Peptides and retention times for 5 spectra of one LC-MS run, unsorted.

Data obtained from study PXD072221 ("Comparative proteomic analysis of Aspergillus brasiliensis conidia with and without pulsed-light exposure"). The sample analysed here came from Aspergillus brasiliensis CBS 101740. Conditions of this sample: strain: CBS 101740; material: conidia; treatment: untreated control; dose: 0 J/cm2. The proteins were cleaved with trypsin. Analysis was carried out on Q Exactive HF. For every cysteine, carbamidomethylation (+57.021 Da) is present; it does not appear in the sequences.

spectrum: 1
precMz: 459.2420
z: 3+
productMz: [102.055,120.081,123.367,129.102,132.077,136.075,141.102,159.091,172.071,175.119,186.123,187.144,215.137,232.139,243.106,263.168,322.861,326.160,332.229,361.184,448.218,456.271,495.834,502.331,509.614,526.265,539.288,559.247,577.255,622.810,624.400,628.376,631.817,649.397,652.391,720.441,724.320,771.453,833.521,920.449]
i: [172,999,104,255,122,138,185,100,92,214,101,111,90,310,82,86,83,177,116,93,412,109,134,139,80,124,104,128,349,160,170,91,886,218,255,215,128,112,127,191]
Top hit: LWRPVFESEGR
Assignment confidence: 0.99
Peak assignments: 120.081 is imm F; 631.817 is y10^2+; 448.218 is y4; 577.255 is y5; 232.139 is y2; 652.391 is b5; 175.119 is y1; 920.449 is y8; 102.055 is imm E; 624.400 is a5; 622.810 is y10-18^2+; 559.247 is y5-18; 724.320 is y6; 456.271 is b3; 159.091 is imm W; 361.184 is y3
Likely interfering peptide: NQSTIIAFAVGKK (3+, m/z 459.60): 243.106 is b2; 332.229 is y3; 502.331 is y5; 720.441 is y7; 833.521 is y8
RT: 40.9 min

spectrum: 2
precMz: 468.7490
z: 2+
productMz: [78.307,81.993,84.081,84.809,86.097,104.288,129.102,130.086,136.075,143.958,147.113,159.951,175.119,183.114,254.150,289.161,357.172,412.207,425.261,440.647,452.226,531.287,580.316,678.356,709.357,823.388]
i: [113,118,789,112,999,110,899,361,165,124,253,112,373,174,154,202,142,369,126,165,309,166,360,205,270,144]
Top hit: LNEKYNR
Assignment confidence: 0.99
Peak assignments: 86.097 is imm L/I; 84.081 is imm K-17; 175.119 is y1; 412.207 is y6^2+; 580.316 is y4; 452.226 is y3; 709.357 is y5; 289.161 is y2; 136.075 is imm Y; 357.172 is b3
RT: 3.8 min

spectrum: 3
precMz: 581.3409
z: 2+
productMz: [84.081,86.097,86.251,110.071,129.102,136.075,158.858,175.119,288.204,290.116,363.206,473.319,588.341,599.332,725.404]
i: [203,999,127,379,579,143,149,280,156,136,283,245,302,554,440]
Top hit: (pyro)-QVIIHDGKIR
Assignment confidence: 0.99
Peak assignments: 86.097 is imm L/I; 725.404 is y6; 110.071 is imm H; 588.341 is y5; 363.206 is y6^2+; 175.119 is y1; 473.319 is y4; 84.081 is imm K-17; 288.204 is y2
RT: 28.0 min

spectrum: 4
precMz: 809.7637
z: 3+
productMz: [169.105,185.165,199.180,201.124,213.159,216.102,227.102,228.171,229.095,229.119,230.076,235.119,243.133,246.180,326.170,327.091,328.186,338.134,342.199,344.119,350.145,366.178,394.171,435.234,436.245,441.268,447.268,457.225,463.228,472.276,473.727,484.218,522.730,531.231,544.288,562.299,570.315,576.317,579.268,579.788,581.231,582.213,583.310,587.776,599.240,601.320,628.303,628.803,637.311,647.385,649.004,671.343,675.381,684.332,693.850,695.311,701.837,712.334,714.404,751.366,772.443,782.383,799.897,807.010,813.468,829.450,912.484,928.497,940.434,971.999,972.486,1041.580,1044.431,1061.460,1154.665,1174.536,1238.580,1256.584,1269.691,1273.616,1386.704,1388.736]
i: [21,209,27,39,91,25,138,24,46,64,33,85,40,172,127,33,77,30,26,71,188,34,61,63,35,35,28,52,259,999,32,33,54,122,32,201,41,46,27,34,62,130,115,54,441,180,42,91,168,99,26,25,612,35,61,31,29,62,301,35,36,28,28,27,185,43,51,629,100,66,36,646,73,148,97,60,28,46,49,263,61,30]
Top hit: VLPHDIPGTNNDIIDVLEPEVK
Assignment confidence: 0.99
Peak assignments: 472.276 is y4; 1041.580 is y9; 928.497 is y8; 675.381 is b6; 599.240 is int. PGTNND; 714.404 is y6; 1273.616 is b12; 463.228 is int. LPHD; 185.165 is a2; 562.299 is b5; 350.145 is int. PHD; 813.468 is y7; 601.320 is y5; 246.180 is y2; 637.311 is b12^2+; 227.102 is int. EP; 326.170 is int. DIP; 583.310 is y5-18; 647.385 is a6; 1154.665 is y10; 213.159 is b2; 628.803 is b12-17^2+; 235.119 is int. PH; 328.186 is int. IDV; 344.119 is int. NND; 229.119 is int. DI; 693.850 is b13^2+; 1386.704 is b13; 457.225 is int. DIID; 912.484 is b9-18; 1269.691 is y11; 1256.584 is b12-17; 829.450 is b8; 628.303 is b12-18^2+; 243.133 is int. LE; 201.124 is int. DI-28; 772.443 is b7; 441.268 is int. IIDV; 366.178 is int. HDI; 230.076 is int. ND; 484.218 is int. PGTNN; 544.288 is b5-18; 447.268 is b4; 342.199 is int. DII; 228.171 is y2-18
RT: 76.7 min

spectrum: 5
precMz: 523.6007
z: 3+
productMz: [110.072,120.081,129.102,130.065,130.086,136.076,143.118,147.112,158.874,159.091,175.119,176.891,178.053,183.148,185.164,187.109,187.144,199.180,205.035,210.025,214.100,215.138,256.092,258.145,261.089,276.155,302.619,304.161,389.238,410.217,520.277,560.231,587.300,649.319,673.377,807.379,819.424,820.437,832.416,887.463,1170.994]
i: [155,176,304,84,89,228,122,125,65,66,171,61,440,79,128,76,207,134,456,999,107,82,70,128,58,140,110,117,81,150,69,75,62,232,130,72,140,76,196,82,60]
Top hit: TLKEDYGIEMIEK
Assignment confidence: 0.99
Peak assignments: 129.102 is y1-18; 649.319 is y5; 136.076 is imm Y; 187.144 is a2; 410.217 is y7^2+; 819.424 is y7; 276.155 is y2; 258.145 is y2-18; 147.112 is y1; 130.086 is y1-17; 215.138 is b2; 389.238 is y3; 807.379 is b7; 520.277 is y4; 587.300 is b5
RT: 46.0 min